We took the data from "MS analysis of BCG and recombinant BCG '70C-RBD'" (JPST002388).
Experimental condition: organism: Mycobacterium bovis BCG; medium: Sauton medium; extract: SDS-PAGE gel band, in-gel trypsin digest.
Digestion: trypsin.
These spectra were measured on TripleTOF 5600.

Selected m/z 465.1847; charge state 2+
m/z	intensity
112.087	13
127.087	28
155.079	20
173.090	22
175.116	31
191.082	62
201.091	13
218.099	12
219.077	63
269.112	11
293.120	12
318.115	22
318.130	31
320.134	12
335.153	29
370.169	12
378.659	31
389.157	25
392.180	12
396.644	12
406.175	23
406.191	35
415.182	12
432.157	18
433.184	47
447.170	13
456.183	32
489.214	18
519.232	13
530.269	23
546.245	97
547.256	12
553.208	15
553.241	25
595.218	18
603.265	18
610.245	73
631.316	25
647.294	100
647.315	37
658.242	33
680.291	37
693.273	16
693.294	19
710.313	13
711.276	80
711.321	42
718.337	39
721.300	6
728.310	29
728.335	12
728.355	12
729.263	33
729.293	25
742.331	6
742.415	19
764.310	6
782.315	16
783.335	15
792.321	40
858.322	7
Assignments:
y1 +R 175.116
y2 +C[Carbamidomethyl] 335.153
y3 +A 406.191
y4 +M[Oxidation] 553.208
y5 +G 610.245
y6 +T 711.276
y7 +A 782.315
b2 +M[Oxidation]A 219.077
b6 595.218
y3-NH3 389.157
y5-CH4SO 546.245
y6-CH4SO 647.294
y6-H2O 693.273
y7-H2O 764.310
b2-CH4SO 155.079
a2 191.082
parent-CH4SO++ 433.184
parent-H2O++ 456.183
imm R-NH3 112.087
Putative peptide: M[Oxidation]ATGM[Oxidation]AC[Carbamidomethyl]R
Match confidence: 99%
Modifications: oxidation on M1, oxidation on M5 and carbamidomethylation on C7 | Monoisotopic mass: 928.3565 Da | Share of listed intensity explained: 48% | Bonds covered: 7 of 7 | Observed mass: 928.355 Da | Order not shown by the fragments: none